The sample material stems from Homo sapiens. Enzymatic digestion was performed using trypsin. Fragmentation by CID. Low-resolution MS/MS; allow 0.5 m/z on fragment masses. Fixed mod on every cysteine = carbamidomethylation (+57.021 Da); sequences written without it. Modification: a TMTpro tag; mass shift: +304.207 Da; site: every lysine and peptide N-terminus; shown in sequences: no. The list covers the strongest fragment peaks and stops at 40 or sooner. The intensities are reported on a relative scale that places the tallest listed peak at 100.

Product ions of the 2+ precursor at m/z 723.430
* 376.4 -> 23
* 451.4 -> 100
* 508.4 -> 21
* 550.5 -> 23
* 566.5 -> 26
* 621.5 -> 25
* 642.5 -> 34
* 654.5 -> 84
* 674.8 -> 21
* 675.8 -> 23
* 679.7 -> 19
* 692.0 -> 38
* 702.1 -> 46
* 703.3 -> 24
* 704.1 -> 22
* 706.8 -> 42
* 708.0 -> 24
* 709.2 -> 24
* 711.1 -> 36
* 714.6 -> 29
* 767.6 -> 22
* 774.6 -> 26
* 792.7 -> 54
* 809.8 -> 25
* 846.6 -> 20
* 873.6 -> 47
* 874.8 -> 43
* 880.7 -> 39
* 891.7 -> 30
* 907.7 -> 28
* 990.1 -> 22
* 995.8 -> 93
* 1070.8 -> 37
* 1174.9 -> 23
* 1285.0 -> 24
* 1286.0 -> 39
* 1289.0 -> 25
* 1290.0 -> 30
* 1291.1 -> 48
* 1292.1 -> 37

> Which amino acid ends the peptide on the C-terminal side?
Residue: lysine (K).

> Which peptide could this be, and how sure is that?
AYDLLDK [secure]

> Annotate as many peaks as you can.
- b1, 376.4
- y1, 451.4
- y2, 566.5
- b3, 654.5
- y3, 679.7
- precursor-H2O 2+, 714.6
- b4, 767.6
- y4-H2O, 774.6
- y4, 792.7
- b5, 880.7
- y5, 907.7
- b6, 995.8
- y6, 1070.8

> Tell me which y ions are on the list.
y1, y2, y3, y4, y5 and y6.

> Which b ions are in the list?
b1, b3, b4, b5 and b6.